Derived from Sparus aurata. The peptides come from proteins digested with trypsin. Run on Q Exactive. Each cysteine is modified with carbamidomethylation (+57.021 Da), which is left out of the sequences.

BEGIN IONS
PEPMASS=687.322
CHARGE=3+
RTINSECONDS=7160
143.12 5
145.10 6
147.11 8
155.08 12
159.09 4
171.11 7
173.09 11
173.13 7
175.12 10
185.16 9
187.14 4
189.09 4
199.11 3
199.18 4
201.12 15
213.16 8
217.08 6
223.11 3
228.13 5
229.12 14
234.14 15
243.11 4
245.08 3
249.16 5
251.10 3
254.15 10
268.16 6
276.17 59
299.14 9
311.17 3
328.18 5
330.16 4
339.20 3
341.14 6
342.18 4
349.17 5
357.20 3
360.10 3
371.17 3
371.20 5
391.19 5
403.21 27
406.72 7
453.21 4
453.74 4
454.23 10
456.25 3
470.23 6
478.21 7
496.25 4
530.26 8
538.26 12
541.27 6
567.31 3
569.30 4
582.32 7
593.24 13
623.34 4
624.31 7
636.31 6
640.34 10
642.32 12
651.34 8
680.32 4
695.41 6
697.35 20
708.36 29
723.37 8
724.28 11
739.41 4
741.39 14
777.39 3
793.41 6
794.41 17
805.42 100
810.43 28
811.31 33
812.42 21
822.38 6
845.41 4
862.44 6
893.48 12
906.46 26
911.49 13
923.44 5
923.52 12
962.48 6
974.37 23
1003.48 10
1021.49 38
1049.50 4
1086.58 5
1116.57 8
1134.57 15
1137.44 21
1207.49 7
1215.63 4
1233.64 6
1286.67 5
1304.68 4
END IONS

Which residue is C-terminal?
Lysine, K.

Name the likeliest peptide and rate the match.
- DLKPENLLYYSMDEDSK (confident, 99%)

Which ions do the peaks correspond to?
147.11 is y1; 201.12 is a2; 229.12 is b2; 234.14 is y2; 339.20 is b3-H2O; 341.14 is internal PEN; 349.17 is y3; 360.10 is internal DED; 454.23 is internal PENL; 478.21 is y4; 567.31 is internal PENLL; 593.24 is y5; 680.32 is b6-NH3; 697.35 is b6; 724.28 is y6; 793.41 is b7-NH3; 810.43 is b7; 811.31 is y7; 923.52 is b8; 974.37 is y8; 1086.58 is b9; 1137.44 is y9

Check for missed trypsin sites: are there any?
Zero.

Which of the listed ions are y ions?
y1, y2, y3, y4, y5, y6, y7, y8 and y9.

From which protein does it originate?
Calcium/calmodulin dependent protein kinase I (CAMK1, A0A671W072), residues 193 to 209.